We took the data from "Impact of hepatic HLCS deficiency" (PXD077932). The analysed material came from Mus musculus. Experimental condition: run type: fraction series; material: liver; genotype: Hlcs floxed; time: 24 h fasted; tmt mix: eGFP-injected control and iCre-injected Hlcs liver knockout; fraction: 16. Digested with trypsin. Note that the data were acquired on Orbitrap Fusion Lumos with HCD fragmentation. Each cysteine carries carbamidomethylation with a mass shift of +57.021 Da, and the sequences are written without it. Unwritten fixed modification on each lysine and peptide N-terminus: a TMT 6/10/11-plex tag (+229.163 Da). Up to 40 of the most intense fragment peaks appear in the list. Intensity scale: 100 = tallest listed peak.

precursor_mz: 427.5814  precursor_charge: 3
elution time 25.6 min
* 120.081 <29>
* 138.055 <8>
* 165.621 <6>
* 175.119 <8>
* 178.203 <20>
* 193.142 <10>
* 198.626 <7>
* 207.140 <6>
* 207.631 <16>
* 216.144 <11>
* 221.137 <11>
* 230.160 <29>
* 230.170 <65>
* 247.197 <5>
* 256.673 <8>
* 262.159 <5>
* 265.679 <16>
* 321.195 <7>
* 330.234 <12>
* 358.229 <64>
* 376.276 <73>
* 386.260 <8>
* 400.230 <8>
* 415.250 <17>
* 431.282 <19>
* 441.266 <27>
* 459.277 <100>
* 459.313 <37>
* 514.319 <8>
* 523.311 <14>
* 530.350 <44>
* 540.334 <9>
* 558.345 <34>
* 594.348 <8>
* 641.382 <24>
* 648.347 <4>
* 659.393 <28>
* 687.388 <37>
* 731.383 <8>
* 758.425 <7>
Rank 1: QTVEAM[+15.9949]K
P(correct): 99%
Molecular formula: C49[13C]8H99N11[15N]2O17S; Theoretical neutral mass: 1279.7212 Da; Bonds covered: 6 of 6; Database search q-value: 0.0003; Protein's organism: Mus musculus; Precursor neutral mass: 1279.722 Da
Explained peaks:
- 376.276: y1
- 523.311: y2
- 262.159: y2(2+)
- 594.348: y3
- 358.229: b1
- 459.277: b2
- 558.345: b3
- 687.388: b4
- 758.425: b5
- 459.313: y2-CH4SO
- 230.160: y2-CH4SO(2+)
- 441.266: b2-H2O
- 540.334: b3-H2O
- 330.234: a1
- 431.282: a2
- 530.350: a3
- 659.393: a4
- 230.170: tag ion